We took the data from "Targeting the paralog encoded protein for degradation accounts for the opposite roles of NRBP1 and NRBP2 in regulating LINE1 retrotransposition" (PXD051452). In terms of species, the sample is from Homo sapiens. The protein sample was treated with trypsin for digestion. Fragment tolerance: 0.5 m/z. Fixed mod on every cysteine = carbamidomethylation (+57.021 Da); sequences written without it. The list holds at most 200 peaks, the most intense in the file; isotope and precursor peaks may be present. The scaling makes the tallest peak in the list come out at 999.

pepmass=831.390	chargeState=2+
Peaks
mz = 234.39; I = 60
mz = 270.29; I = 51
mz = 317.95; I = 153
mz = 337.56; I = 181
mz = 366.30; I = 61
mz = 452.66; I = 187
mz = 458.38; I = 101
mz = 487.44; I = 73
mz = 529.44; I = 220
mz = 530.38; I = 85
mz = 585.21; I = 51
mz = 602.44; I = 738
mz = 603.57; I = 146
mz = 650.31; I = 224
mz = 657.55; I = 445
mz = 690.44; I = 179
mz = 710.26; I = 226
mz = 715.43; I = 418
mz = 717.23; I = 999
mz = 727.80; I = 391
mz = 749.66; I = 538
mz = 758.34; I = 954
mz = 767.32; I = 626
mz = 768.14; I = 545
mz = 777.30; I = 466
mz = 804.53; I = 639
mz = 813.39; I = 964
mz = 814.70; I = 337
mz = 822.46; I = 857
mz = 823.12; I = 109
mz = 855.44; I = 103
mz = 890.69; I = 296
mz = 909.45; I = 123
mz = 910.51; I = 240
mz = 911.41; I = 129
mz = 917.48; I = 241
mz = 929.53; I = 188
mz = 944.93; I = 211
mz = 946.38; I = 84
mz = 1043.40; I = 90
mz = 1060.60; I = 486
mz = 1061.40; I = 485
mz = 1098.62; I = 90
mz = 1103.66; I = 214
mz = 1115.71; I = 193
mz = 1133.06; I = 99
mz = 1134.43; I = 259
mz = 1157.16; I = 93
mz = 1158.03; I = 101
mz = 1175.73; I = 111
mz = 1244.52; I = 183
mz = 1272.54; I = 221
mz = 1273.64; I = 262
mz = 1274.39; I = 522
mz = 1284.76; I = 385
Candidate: SRKDDDSLSEASHSK
Match probability: 99%
Alternatives: n/a
Chemical formula: C65H108N22O29
Calculated monoisotopic mass: 1660.7653 Da
Matched intensity: 41%
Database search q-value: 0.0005
Protein: Zinc finger protein 740 (ZNF740, Q8NDX6)
Protein positions: 64-78
Observed mass: 1660.765 Da
Fragment matches:
717.23: b6
758.34: b14++
822.46: parent-H2O++
602.44: b5
804.53: b7
1060.60: y10
1273.64: b12-H2O or y12-NH3
917.48: b8
710.26: y13++
1272.54: y12-H2O
529.44: y5
1115.71: b10-H2O
603.57: b5 iso1
1175.73: y11
458.38: y4
530.38: y5 iso1
487.44: b4
234.39: y2
585.21: b5-NH3